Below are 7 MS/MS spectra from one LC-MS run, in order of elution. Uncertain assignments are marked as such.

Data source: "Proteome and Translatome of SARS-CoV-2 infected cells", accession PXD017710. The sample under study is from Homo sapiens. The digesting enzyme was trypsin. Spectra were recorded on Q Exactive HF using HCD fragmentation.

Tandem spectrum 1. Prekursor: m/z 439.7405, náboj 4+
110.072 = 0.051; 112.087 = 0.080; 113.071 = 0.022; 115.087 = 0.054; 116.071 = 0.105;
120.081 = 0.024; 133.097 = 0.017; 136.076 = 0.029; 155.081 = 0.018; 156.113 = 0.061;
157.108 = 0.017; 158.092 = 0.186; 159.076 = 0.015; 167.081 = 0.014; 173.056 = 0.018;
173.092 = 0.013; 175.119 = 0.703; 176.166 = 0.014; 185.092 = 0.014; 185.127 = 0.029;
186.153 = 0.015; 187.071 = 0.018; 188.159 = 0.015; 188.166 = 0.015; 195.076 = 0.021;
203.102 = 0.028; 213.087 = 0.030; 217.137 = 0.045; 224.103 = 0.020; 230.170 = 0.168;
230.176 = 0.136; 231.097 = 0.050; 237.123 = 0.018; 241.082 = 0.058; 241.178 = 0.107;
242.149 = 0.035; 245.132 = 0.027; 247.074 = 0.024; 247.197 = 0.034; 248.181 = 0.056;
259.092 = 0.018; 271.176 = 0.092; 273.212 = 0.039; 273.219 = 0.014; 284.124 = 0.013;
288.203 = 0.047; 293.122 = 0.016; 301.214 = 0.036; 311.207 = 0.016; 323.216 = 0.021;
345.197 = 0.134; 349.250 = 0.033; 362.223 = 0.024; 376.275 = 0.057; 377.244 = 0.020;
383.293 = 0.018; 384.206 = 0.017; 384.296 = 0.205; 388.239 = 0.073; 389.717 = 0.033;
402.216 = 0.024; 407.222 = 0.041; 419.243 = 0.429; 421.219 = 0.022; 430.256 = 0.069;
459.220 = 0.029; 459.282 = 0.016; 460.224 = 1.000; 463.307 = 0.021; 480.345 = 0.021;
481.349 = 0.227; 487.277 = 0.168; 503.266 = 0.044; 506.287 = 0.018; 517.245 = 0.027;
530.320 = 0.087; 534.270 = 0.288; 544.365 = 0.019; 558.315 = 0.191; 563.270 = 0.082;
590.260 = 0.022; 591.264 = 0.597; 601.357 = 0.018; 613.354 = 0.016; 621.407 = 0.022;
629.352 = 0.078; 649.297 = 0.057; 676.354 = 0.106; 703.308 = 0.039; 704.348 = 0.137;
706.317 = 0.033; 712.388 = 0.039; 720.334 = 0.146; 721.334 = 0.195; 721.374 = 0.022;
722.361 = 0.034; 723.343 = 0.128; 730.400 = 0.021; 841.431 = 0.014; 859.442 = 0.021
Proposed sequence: no reliable match
Precursor neutral mass: 1754.933 Da

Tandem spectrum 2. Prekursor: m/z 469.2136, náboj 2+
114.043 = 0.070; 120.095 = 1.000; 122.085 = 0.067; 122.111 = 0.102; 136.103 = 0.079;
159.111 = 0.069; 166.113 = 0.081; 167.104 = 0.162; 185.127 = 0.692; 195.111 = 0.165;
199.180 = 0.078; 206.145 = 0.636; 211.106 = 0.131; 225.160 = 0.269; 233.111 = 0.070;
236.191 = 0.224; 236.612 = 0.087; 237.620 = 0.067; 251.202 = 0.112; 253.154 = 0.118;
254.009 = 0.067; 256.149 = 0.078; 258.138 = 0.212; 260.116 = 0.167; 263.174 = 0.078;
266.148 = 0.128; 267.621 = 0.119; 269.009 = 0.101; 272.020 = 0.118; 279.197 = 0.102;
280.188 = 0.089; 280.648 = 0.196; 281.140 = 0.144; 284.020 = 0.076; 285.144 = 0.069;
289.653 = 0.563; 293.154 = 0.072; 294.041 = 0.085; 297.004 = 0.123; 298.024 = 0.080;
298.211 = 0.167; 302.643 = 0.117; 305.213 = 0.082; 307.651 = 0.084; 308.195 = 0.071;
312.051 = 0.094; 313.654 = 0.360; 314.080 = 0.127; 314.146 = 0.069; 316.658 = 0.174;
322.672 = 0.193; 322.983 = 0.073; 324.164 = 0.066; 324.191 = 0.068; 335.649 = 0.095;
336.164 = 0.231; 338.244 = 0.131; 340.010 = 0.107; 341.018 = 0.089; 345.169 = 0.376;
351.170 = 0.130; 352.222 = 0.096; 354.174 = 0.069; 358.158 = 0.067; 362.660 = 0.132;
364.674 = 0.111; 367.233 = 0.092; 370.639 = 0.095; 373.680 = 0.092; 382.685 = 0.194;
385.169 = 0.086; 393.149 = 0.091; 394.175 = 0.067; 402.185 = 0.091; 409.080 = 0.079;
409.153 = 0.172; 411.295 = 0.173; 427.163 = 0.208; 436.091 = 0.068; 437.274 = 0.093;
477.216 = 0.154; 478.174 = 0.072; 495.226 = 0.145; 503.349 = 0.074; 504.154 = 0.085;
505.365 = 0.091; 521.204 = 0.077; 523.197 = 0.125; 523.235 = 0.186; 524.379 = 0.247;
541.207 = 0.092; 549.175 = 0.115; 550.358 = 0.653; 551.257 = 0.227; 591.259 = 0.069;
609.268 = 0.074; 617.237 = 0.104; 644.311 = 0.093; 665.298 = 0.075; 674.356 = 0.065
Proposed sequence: not identified
Precursor neutral mass: 936.413 Da

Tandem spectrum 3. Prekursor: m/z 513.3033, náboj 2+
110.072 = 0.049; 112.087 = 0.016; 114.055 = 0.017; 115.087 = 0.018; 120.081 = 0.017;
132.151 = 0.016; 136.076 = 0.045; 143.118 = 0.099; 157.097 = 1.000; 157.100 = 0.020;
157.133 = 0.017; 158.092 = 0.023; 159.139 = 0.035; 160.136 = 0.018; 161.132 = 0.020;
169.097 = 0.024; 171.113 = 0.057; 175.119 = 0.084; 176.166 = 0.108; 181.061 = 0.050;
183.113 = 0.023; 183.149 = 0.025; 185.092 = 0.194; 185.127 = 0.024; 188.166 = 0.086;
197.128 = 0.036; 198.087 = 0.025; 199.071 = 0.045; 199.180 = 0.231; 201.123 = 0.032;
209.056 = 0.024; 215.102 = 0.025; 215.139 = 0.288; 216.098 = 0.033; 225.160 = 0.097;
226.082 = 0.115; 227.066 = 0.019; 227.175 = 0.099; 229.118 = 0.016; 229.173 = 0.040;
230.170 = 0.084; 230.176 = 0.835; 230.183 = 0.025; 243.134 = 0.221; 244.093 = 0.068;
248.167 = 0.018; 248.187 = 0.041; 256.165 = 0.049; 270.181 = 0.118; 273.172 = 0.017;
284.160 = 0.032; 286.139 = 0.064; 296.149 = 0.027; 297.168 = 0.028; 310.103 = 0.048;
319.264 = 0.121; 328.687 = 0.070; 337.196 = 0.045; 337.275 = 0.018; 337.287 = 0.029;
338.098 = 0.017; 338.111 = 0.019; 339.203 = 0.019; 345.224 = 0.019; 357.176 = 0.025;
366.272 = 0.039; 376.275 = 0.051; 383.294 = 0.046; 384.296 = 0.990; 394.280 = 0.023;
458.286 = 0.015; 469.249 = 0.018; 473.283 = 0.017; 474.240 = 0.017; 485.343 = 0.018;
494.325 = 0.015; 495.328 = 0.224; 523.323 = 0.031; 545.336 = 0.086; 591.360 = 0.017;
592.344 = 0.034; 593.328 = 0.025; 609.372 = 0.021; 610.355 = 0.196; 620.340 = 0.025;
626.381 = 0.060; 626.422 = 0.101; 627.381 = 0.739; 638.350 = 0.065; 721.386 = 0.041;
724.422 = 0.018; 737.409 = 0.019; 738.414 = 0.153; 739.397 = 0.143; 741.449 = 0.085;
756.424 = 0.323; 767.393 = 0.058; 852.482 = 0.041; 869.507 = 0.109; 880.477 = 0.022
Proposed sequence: no peptide assigned
Precursor neutral mass: 1024.592 Da

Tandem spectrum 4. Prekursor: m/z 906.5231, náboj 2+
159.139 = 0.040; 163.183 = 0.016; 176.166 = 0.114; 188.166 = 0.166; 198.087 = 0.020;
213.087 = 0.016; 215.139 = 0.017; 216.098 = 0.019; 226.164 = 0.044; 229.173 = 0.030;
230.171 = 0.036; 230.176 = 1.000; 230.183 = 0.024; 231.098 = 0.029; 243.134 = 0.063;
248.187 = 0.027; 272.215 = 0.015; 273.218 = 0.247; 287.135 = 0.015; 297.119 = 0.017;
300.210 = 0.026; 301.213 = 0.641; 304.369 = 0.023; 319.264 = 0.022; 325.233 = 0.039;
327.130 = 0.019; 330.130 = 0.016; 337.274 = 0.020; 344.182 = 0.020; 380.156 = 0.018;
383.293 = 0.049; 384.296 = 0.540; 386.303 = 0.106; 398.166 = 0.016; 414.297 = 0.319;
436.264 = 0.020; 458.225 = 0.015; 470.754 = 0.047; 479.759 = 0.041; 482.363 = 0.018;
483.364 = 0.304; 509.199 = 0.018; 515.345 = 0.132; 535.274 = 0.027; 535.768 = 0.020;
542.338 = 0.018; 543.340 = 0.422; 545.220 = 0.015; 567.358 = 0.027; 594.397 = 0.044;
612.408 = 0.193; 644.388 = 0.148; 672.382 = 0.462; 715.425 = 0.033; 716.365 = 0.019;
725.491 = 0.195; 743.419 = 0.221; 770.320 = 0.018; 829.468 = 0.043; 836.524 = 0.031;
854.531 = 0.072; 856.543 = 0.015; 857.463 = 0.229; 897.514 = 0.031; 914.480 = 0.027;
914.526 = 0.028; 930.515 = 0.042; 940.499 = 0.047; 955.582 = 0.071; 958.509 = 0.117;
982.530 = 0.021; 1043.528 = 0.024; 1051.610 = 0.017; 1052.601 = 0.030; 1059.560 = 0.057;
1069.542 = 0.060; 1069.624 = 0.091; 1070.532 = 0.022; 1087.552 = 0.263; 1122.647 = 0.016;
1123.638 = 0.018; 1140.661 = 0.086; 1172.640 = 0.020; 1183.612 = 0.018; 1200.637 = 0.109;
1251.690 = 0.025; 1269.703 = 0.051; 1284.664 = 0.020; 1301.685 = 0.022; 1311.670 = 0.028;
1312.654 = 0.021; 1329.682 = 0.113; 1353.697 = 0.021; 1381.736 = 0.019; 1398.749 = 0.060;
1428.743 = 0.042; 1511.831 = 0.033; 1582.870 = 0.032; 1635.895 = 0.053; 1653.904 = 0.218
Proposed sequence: not identified
Precursor neutral mass: 1811.032 Da

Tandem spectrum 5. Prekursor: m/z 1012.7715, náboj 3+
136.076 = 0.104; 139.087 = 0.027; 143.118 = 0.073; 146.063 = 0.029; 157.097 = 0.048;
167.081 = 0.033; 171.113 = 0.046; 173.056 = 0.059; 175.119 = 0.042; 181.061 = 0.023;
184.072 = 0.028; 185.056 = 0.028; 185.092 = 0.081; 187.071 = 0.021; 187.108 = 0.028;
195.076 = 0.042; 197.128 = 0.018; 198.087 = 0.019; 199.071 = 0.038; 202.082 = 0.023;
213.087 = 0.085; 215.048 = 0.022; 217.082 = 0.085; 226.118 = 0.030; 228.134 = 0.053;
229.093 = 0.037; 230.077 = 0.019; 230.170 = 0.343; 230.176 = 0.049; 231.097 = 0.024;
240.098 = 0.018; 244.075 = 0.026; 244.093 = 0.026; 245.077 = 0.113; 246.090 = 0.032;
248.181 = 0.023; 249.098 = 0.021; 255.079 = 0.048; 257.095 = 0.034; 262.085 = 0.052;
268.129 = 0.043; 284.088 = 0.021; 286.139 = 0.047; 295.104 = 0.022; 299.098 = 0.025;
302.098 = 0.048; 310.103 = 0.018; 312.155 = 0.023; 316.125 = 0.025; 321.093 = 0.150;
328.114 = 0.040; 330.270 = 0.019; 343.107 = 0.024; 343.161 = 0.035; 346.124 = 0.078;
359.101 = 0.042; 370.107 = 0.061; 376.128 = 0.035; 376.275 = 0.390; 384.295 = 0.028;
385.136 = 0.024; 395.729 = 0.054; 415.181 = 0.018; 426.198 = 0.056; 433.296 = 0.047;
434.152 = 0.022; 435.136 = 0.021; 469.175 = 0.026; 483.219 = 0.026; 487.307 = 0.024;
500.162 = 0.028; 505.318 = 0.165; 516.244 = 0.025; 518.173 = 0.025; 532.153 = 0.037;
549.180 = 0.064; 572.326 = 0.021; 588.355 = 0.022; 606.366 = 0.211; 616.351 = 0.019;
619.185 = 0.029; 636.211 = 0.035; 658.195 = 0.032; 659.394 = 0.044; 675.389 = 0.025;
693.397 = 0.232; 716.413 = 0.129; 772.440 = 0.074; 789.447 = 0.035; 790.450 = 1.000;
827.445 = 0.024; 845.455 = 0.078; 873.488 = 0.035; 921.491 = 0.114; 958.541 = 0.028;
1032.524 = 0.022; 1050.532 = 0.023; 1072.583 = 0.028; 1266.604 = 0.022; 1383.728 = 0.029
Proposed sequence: (+42.01)-MM(+15.99)NNSGYSDAGLGLGDETDEMPSTEK(+229.16)
Match probability: 0.50
Next best: (+42.01)-M(+15.99)MNNSGYSDAGLGLGDETDEMPSTEK(+229.16) - 0.40
Precursor neutral mass: 3035.293 Da
Explained peaks (first sequence):
136.076 → imm(Y)
143.118 → GL-28 internal
146.063 → a1
157.097 → PS-28 internal
167.081 → PS-18 internal
171.113 → GL internal
173.056 → GD internal
184.072 → NS-18 internal
185.092 → PS internal
187.071 → DA internal
199.071 → TD-18 internal
202.082 → NS internal
213.087 → ET-18 internal
217.082 → TD internal
228.134 → GLG internal
229.093 → NN internal
230.170 → tag ion
231.097 → ET internal
244.093 → DAG internal
245.077 → DE internal
257.095 → b2-64
262.085 → M(+15.99)N internal
284.088 → GDE-18 internal
286.139 → LGD internal
302.098 → GDE internal
316.125 → NNS internal
321.093 → b2
328.114 → DET-18 internal
343.161 → GLGD internal
346.124 → DET internal
376.128 → M(+15.99)NN internal
376.275 → y1
395.729 → y5^2+
415.181 → LGDE internal
435.136 → b3
487.307 → y2-18
505.318 → y2
532.153 → b4-17
549.180 → b4
588.355 → y3-18
606.366 → y3
619.185 → b5-17
636.211 → b5
675.389 → y4-18
693.397 → y4
772.440 → y5-18
790.450 → y5
921.491 → y6
1032.524 → y7-18
1050.532 → y7
1266.604 → y9

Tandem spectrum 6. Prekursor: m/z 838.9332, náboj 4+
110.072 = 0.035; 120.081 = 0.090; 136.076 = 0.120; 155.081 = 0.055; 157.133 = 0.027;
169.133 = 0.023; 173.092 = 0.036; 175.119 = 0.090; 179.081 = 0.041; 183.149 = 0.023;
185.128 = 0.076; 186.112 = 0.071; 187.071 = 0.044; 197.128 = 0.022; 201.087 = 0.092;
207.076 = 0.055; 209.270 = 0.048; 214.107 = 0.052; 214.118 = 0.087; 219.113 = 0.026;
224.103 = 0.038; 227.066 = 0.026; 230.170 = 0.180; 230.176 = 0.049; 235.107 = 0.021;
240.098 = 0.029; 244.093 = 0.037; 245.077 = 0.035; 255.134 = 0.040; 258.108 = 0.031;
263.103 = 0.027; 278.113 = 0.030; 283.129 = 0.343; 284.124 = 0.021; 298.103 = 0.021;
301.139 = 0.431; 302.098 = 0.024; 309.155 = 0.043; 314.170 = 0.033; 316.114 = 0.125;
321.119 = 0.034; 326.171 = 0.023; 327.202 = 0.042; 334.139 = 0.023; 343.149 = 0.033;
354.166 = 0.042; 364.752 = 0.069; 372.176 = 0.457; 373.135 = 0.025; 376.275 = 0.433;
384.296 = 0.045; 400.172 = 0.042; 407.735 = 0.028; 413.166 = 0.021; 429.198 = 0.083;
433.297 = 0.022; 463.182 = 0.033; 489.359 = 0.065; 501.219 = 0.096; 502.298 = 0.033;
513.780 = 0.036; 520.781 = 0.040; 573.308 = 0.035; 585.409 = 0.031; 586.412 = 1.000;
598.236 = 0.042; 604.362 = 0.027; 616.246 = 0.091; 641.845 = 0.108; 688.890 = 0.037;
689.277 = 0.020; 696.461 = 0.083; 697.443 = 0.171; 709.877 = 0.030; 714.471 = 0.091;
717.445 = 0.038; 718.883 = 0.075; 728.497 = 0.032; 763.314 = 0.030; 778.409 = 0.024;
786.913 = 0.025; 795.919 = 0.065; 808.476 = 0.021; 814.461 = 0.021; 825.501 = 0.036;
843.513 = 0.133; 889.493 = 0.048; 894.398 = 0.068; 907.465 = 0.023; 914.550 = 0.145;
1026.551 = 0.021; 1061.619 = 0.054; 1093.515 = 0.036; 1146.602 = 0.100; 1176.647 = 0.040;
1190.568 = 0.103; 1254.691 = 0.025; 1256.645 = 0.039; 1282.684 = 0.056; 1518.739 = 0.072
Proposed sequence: unassigned
Precursor neutral mass: 3351.704 Da

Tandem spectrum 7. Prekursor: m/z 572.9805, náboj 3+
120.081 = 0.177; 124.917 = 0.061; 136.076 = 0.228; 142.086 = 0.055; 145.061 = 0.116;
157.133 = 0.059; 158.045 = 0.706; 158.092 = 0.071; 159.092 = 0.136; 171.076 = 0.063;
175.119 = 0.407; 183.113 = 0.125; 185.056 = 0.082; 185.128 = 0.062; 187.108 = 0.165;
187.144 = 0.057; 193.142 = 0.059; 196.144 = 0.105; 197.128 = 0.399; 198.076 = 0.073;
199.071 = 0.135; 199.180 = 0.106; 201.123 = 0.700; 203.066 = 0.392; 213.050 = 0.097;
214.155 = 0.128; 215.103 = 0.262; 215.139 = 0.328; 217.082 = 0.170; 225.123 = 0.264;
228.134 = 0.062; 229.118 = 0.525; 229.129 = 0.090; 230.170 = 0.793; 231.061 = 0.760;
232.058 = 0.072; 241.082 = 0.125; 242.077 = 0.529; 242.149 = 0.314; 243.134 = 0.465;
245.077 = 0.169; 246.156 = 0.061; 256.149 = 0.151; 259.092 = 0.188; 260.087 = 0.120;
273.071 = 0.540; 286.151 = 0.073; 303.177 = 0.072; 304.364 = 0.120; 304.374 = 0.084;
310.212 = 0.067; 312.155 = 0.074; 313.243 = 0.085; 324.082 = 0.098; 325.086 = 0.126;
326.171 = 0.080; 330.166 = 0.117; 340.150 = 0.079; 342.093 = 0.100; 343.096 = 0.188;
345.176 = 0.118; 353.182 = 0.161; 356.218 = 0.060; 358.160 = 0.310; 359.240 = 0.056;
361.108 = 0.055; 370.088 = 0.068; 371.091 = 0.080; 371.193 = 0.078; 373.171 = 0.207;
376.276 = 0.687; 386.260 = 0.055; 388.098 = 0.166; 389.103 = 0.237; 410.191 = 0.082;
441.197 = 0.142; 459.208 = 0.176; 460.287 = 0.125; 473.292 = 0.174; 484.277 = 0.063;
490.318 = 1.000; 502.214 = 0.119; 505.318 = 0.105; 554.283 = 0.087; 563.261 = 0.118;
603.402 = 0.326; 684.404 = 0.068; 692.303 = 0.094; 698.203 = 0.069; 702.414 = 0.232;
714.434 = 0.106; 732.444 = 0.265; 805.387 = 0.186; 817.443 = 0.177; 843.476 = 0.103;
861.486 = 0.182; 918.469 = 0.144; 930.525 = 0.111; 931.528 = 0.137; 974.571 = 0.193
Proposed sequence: no reliable match
Precursor neutral mass: 1715.920 Da